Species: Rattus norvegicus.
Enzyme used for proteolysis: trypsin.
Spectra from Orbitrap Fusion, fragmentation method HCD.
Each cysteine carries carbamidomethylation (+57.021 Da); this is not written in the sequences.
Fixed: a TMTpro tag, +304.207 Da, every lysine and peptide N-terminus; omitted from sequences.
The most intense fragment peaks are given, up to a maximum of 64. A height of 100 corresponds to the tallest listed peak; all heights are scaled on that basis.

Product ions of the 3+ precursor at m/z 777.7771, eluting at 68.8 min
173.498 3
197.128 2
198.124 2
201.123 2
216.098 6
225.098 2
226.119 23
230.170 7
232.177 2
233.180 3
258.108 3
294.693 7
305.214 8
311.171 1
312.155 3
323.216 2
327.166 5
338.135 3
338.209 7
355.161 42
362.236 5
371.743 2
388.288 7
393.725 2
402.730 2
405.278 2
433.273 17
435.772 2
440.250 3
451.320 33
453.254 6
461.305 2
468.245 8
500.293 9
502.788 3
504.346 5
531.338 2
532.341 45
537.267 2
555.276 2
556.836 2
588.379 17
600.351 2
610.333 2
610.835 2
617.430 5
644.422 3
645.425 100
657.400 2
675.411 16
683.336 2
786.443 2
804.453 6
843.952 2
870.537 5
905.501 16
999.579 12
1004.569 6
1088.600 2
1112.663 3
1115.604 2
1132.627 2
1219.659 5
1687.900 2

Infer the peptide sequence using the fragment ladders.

In neutral form, the 3+ precursor at m/z 777.7771 has a mass of 2330.309 Da.

Start at 19.018 (water plus a proton) and follow the y series from the C-terminus:
y1 451.320: +432.302 = K(+304.21)
y2 588.379: +137.059 = H
y3 675.411: +87.032 = S
y4 804.453: +129.042 = E
y5 905.501: +101.048 = T
y6 1004.569: +99.068 = V
y7 1132.627: +128.058 = Q
y8 1219.659: +87.032 = S
Between the last y ion and the whole peptide (MH+): 1111.66 = a gap, not read here

b ladder (N-terminus first), start = proton (1.007):
b1 362.236: +361.229 = G with the terminal +304.21
b2 433.273: +71.037 = A
b3 532.341: +99.068 = V
b4 645.425: +113.084 = L/I
b6 870.537: +225.112 = possibly P + Q
b7 999.579: +129.042 = E
b8 1112.663: +113.084 = L/I

Together the steps give GAVL(225.112 Da)ELSQVTESHK, with each open stretch written as its mass. Read L as L or I.

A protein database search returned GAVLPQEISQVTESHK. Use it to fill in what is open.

PQ accounts for the 225.112 gap (calc. 225.111).
The whole peptide comes to 2330.309 Da, against 2330.309 measured.

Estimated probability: 0.99
Marked peaks: 451.32 [y(1)] | 588.38 [y(2)] | 294.69 [y(2)^2+] | 675.41 [y(3)] | 338.21 [y(3)^2+] | 804.45 [y(4)] | 402.73 [y(4)^2+] | 905.50 [y(5)] | 453.25 [y(5)^2+] | 1004.57 [y(6)] | 502.79 [y(6)^2+] | 1132.63 [y(7)] | 1219.66 [y(8)] | 610.33 [y(8)^2+] | 843.95 [y(12)^2+] | 362.24 [b(1)] | 433.27 [b(2)] | 532.34 [b(3)] | 645.43 [b(4)] | 870.54 [b(6)] | 999.58 [b(7)] | 1112.66 [b(8)] | 657.40 [y(3)-H2O] | 786.44 [y(4)-H2O] | 393.73 [y(4)-H2O^2+] | 1115.60 [y(7)-NH3] | 405.28 [a(2)] | 504.35 [a(3)] | 617.43 [a(4)] | 198.12 [PQ-CO internal] | 201.12 [IS internal] | 216.10 [SQ internal] | 225.10 [SH internal] | 226.12 [PQ internal] | 258.11 [QE internal] | 355.16 [PQE internal] | 468.25 [LPQE internal] | 555.28 [PQEIS internal] | 683.34 [PQEISQ internal] | 305.21 [whole tag] | 610.84 [y(8)^2+ iso1]